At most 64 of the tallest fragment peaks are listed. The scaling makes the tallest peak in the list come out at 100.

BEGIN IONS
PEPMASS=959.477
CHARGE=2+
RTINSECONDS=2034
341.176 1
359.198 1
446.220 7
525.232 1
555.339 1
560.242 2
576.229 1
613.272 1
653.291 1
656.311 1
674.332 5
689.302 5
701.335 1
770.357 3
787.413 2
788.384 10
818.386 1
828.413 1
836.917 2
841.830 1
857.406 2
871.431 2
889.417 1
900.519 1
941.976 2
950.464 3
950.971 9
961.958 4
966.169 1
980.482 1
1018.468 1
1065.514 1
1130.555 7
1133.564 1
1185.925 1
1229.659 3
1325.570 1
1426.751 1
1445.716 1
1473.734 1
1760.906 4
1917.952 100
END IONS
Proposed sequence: ASSLDSQVTEIIEVSPDK
Assignment confidence: fairly high
Formula: C81H136N20O33 | Bonds covered: 8 of 17 | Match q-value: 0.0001 | Source protein: K Homology domain-containing protein (PDIGIT_LOCUS5230, A0A9W4XKT4) | Species: Periconia digitata | Observed mass: 1916.939 Da | Specificity: one end was not made by the enzyme
Marked peaks:
mz,ion
341.176,b4-H2O
359.198,b4
446.220,y4
674.332,y6
689.302,b7
770.357,b8-H2O
787.413,y7
788.384,b8
828.413,y15-NH3 2+
871.431,b9-H2O
889.417,b9
900.519,y8
950.464,prec-H2O 2+
950.971,prec-NH3 2+
1018.468,b10
1229.659,y11
1426.751,y13-H2O
1917.952,prec

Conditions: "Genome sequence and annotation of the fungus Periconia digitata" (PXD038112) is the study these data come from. The sample was prepared from Periconia digitata. Proteolysis: trypsin. Tandem mass spectra were obtained on timsTOF Pro.